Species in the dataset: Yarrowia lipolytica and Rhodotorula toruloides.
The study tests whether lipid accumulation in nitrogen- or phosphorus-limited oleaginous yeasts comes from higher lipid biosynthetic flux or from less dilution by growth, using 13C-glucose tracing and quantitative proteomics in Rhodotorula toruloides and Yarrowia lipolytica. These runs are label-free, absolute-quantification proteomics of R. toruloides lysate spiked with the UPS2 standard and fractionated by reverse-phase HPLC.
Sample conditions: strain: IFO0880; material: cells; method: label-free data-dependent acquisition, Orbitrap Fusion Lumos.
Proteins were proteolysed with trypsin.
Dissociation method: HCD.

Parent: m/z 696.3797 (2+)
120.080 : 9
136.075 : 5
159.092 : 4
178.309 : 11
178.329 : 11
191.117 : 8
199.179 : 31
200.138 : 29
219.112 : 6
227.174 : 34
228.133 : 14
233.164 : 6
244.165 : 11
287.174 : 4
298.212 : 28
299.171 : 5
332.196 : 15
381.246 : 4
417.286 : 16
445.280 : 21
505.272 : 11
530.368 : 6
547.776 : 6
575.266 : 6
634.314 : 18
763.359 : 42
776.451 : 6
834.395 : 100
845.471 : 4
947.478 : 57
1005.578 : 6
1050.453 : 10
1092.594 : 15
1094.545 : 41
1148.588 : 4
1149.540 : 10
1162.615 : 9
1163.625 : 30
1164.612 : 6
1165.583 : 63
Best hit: LLAFLAEETQTR
Match confidence: secure, 99%
Mods: none; Observed mass: 1390.745 Da
Fragment ions:
- 120.080: Imm-F
- 191.117: int(AF-CO)
- 199.179: a2+
- 219.112: int(AF)
- 227.174: b2+
- 298.212: b3+
- 332.196: int(LAF)
- 417.286: a4+
- 445.280: b4+
- 505.272: y4+
- 547.776: y9++
- 634.314: y5+
- 763.359: y6+
- 834.395: y7+
- 947.478: y8+
- 1094.545: y9+
- 1165.583: y10+